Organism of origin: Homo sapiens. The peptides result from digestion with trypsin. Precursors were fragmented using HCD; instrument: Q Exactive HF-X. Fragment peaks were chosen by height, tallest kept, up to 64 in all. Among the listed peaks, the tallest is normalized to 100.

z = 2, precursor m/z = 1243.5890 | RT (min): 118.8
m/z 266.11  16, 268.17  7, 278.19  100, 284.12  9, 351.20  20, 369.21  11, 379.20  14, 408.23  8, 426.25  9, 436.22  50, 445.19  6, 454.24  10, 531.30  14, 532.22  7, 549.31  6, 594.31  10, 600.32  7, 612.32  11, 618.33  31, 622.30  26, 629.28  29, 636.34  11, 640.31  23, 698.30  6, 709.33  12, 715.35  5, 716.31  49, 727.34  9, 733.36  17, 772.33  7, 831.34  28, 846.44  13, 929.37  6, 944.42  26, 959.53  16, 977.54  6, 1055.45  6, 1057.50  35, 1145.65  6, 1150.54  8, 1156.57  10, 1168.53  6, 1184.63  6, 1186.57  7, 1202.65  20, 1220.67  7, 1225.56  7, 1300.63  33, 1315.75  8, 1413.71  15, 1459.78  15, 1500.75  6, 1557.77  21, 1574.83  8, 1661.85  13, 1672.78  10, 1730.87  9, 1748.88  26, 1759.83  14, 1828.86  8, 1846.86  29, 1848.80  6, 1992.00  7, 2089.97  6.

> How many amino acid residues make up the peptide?
A total of 24 residues.

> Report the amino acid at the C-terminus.
It is arginine (R).

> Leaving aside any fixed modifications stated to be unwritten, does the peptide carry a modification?
Yes, the peptide bears phosphorylation on S22 and a heavy SILAC label on R24.

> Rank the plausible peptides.
- EGPLGWSSDGSLGSVLLDSPSS[Phospho]PR[Label:13C(6)] - confident

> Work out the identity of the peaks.
b3-H2O at 266.11, internal GPL at 268.17, y2 at 278.19, b3 at 284.12, b4-H2O at 379.20, b5-H2O at 436.22, y3 at 445.19, b5 at 454.24, y5-H3PO4 at 531.30, y4 at 532.22, a6 at 612.32, y6-H3PO4 at 618.33, b6-H2O at 622.30, y5 at 629.28, b6 at 640.31, y6-H2O at 698.30, b7-H2O at 709.33, y6 at 716.31, b7 at 727.34, y7-H3PO4 at 733.36, y7 at 831.34, y8-H3PO4 at 846.44, y8 at 944.42, y9-H3PO4 at 959.53, b11-H2O at 1055.45, y9 at 1057.50, y22++ at 1150.54, y10 at 1156.57, b12-H2O at 1168.53, y12-H3PO4 at 1202.65, b13-H2O at 1225.56, y12 at 1300.63, y13-H3PO4 at 1315.75, y13 at 1413.71, y15-H3PO4 at 1459.78, y14 at 1500.75, y15 at 1557.77, y16-H3PO4 at 1574.83, y17-H3PO4 at 1661.85, y16 at 1672.78, y18-H3PO4 at 1748.88, y17 at 1759.83, y18-H2O at 1828.86, y18 at 1846.86, y20-H3PO4 at 1992.00, y20 at 2089.97